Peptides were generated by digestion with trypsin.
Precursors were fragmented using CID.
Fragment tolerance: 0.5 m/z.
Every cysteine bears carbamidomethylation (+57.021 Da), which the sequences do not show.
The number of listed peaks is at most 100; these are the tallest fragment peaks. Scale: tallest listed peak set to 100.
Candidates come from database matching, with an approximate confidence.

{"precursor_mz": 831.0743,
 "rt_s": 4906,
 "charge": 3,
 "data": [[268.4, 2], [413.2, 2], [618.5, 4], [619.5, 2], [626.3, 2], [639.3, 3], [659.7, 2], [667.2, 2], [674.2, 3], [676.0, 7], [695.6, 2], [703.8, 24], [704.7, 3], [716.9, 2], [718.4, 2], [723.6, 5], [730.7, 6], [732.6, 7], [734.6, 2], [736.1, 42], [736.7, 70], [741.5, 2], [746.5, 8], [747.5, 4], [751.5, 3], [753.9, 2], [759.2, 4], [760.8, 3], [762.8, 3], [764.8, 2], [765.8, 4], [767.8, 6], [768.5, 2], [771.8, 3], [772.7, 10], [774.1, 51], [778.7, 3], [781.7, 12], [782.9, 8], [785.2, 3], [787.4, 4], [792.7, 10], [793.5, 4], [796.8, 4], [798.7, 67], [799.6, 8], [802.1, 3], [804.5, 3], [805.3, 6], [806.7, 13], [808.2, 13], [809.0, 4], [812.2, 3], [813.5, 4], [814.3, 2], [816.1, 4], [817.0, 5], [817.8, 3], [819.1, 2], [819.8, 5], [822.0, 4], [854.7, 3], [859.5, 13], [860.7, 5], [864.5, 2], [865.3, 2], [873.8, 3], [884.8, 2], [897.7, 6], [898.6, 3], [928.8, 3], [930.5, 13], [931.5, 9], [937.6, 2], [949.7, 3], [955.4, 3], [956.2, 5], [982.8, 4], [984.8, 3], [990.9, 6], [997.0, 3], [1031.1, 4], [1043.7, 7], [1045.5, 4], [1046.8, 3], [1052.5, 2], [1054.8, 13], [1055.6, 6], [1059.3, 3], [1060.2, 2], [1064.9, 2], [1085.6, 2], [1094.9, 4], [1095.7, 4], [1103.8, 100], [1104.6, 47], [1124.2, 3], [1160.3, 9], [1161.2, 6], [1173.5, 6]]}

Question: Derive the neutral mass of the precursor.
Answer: It is 2490.201 Da, since (m/z − 1.00728) × 3 gives that value.

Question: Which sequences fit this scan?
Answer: ATLPEADGERQS[Phospho]ILAIQNEVEK
ID confidence: 99%

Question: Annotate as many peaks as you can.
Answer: 618.5: y5, 746.5: y6, 859.5: y7, 930.5: y8, 1043.7: y9, 1103.8: y19++, 736.1: y19+++, 1160.3: y20++, 774.1: y20+++, 781.7: b14++, 676.0: b13-H3PO4++, 732.6: b14-H3PO4++, 808.2: b15-H2O++, 1124.2: b21-H3PO4++, 703.8: y18+++ or y19-H3PO4+++, 1054.8: y19-H3PO4++ or y18++, 798.7: precursor-H3PO4+++, 747.5: y6 iso1, 860.7: y7 iso1, 931.5: y8 iso1

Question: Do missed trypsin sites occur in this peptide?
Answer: 1 missed: after R10.